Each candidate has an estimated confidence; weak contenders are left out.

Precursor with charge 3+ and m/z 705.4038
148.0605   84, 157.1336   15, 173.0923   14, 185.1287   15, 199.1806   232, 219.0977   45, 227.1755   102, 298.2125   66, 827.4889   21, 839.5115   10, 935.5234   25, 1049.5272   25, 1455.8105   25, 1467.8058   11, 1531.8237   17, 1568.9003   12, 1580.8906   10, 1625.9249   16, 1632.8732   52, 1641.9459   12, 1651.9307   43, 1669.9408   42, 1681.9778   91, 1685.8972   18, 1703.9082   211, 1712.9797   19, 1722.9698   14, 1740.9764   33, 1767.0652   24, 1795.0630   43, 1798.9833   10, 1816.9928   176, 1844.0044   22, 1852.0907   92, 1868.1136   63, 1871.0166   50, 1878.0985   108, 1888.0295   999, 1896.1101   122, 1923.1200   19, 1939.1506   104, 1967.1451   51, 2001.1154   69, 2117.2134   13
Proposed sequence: LIAIATGGRIVPRFSELTAE
Chance of being right: 99%
Modified residues: none
Formula: C95H160N26O28
Theoretical neutral mass: 2113.1895 Da
Intensity explained: 86%
Bond coverage: 11 of 19
From protein: T-complex protein 1 subunit epsilon (CCT5, P48643)
Position in protein: 332-351
Order not shown by the fragments: G7-V11, P12-E16
Assigned peaks: 148.0605 y1+; 219.0977 y2+; 1049.5272 y9+; 1531.8237 y14+; 1632.8732 y15+; 1703.9082 y16+; 1816.9928 y17+; 1888.0295 y18+; 2001.1154 y19+; 227.1755 b2+; 298.2125 b3+; 1681.9778 b16+; 1795.0630 b17+; 1896.1101 b18+; 1967.1451 b19+; 1685.8972 y16-H2O+; 1798.9833 y17-H2O+; 1871.0166 y18-NH3+; 1878.0985 b18-H2O+; 199.1806 a2+; 1767.0652 a17+; 1868.1136 a18+; 1939.1506 a19+; 157.1336 int. IA-CO; 173.0923 int. AT; 185.1287 int. IA

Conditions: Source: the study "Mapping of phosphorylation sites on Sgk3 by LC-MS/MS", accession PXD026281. This one is from Homo sapiens. Experimental condition: strain: HEK 293T cells (expression host); material: purified recombinant Sgk3 protein; extract: GluC digest. Digestion: Glu-C. Instrument = Q Exactive. Fragment peaks have been charge-reduced to 1+ wherever their charge could be determined.